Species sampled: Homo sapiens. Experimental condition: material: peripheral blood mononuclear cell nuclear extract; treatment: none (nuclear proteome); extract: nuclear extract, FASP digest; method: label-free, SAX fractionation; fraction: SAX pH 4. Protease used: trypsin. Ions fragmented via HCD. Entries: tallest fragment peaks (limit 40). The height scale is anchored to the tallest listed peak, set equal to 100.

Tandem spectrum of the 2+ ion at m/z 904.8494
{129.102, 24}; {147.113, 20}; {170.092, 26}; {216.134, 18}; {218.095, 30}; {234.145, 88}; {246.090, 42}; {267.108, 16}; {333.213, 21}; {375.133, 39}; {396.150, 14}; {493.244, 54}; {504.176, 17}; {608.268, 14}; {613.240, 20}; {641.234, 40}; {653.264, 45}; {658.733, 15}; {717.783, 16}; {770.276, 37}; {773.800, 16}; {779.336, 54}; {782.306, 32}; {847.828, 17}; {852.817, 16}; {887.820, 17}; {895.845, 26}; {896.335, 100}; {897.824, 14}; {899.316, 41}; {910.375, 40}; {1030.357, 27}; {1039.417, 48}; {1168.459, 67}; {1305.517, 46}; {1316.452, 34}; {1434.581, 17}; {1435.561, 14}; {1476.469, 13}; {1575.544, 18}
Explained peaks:
mz,ion
129.10,y1-H2O
147.11,y1
216.13,y2-H2O
218.10,a2
234.15,y2
246.09,b2
267.11,internal-EH
333.21,y3
375.13,b3
396.15,internal-EEH
493.24,y4
504.18,b4
608.27,y5
613.24,a5
641.23,b5
653.26,y11^2
658.73,b11^2
717.78,y12^2
770.28,b6
779.34,y7
782.31,y13^2
847.83,y14^2
895.85,parent-H2O^2
896.34,parent-NH3^2
899.32,b7
910.38,y8
1030.36,b8
1039.42,y9
1168.46,y10
1305.52,y11
1316.45,b11
1476.47,b12
1575.54,b13
Plausible peptides:
#1 NMEEHEEMGNDC(+57.02)VSK: 99%
Calculated monoisotopic mass: 1807.6811 Da
Mass error: +1.7 ppm
Share of listed intensity explained: 90%
From protein: Centromere protein C (CENPC, Q03188)
Protein positions: 461-475
Protein's organism: Homo sapiens